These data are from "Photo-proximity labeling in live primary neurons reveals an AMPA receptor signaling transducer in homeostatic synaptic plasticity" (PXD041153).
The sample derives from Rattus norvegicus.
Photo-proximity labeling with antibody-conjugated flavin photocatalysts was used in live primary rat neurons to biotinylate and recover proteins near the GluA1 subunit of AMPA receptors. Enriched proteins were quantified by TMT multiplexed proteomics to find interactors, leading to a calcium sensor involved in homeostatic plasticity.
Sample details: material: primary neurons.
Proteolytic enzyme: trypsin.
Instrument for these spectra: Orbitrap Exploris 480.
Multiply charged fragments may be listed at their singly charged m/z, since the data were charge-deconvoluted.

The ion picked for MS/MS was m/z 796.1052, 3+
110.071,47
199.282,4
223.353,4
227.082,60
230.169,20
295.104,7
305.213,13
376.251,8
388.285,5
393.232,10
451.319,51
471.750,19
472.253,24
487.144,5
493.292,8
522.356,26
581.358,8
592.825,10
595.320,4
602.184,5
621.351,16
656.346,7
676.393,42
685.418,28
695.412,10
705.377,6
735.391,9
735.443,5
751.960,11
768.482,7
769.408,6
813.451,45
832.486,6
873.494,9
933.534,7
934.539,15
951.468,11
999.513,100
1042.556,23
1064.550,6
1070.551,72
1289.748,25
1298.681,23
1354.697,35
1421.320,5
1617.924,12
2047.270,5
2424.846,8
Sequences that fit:
  [TMTpro]-AQTAHEGALNGVTFYAK[TMTpro] (99%)
Mods: a TMTpro tag on the N-terminus and a TMTpro tag on K17
Elemental formula: C95[13C]14H170N24[15N]4O31
Precursor error: -0.0 ppm
Cleavages seen: 12 of 16
Protein match: Lanosterol synthase (Lss, P48450)
Location: 71-87
Ion assignments:
- b7, 999.513
- b8, 1070.551
- y1, 451.319
- imm. H, 110.071
- b5, 813.451
- b4, 676.393
- b11, 1354.697
- y3, 685.418
- y2, 522.356
- a8, 1042.556
- b6 2+, 471.750
- intact tag, 305.213
- b1, 376.251
- y5, 933.534
- y4, 832.486